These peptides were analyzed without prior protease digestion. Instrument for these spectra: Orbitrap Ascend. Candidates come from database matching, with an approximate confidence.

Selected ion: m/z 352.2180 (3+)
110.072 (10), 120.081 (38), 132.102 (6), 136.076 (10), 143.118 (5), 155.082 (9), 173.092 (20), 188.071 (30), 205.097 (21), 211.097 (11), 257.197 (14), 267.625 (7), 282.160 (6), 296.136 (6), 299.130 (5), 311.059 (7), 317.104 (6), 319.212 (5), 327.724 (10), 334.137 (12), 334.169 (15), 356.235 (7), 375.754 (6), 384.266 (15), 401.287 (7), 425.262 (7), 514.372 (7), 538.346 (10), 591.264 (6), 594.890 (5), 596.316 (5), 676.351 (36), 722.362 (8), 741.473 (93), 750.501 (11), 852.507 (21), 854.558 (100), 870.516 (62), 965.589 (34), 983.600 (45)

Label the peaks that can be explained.
132.10,y1 +L
401.29,y3 +LR
514.37,y4 +L
384.27,y6^2 +PR
854.56,y7 +S
983.60,y8 +E
750.50,y6-17
375.75,y6-17^2
965.59,y8-18
173.09,a2

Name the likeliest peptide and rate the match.
AESPRLLRL, 0.99

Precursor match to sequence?
The calculated m/z equals 352.2171; accordingly, the error equals +2.5 ppm.

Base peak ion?
You are looking at y7 at m/z 854.558, which corresponds to the last 7 residues (SPRLLRL), charge 1+.